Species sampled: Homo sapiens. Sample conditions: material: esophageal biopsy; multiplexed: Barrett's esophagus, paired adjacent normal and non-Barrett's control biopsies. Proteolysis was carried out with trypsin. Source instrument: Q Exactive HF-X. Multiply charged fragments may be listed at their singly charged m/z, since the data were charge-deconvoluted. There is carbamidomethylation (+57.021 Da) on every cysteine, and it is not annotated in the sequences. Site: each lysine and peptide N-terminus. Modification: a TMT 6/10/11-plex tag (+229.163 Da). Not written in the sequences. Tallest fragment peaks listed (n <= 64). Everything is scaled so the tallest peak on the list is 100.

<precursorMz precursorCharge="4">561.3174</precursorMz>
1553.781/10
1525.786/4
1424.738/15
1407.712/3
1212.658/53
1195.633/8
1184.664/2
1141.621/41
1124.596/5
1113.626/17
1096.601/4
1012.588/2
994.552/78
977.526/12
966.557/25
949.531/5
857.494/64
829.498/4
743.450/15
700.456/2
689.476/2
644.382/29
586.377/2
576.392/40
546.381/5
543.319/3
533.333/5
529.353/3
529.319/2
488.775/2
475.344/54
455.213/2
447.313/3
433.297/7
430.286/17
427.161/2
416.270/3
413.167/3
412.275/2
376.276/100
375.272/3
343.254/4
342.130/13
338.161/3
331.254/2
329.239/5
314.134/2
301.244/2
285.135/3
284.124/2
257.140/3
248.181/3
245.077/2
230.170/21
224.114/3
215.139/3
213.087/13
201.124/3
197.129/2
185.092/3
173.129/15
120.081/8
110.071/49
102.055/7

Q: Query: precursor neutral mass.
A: By the relation M = (m/z − 1.00728) × 4, M is 2241.240 Da.

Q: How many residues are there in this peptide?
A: Peptide length = 16 residues.

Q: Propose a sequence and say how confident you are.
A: VSLDVNHFAPDELTVK
Chance of being right: 99%

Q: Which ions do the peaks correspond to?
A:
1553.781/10 b12
1525.786/4 a12
1424.738/15 b11
1407.712/3 b11-NH3
1212.658/53 b9
1195.633/8 b9-NH3
1184.664/2 a9
1141.621/41 b8
1124.596/5 b8-NH3
1113.626/17 a8
1096.601/4 ?
1012.588/2 y7-H2O
994.552/78 b7
977.526/12 b7-NH3
966.557/25 a7
949.531/5 ?
857.494/64 b6
829.498/4 a6
743.450/15 b5
700.456/2 ?
689.476/2 y4
644.382/29 b4
586.377/2 ?
576.392/40 y3
546.381/5 ?
543.319/3 ?
533.333/5 ?
529.353/3 b3
529.319/2 ?
488.775/2 b7-H2O 2+
475.344/54 y2
455.213/2 int(PDEL)
447.313/3 ?
433.297/7 ?
430.286/17 ?
427.161/2 ?
416.270/3 b2
413.167/3 int(APDE)
412.275/2 ?
376.276/100 y1
375.272/3 ?
343.254/4 ?
342.130/13 int(PDE)
338.161/3 ?
331.254/2 ?
329.239/5 b1
314.134/2 ?
301.244/2 a1
285.135/3 int(HF)
284.124/2 int(APD)
257.140/3 int(HF-CO)
248.181/3 ?
245.077/2 int(DE)
230.170/21 cleaved tag
224.114/3 ?
215.139/3 int(LT)
213.087/13 int(PD)
201.124/3 int(SL)
197.129/2 int(LT-H2O)
185.092/3 int(PD-CO)
173.129/15 int(SL-CO)
120.081/8 imm. F
110.071/49 imm. H
102.055/7 imm. E

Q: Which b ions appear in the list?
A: b1, b2, b3, b4, b5, b6, b7, b8, b9, b11 and b12.

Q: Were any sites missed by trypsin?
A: None were missed.

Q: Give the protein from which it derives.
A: Heat shock protein beta-1 (HSPB1, P04792), residues 97 to 112.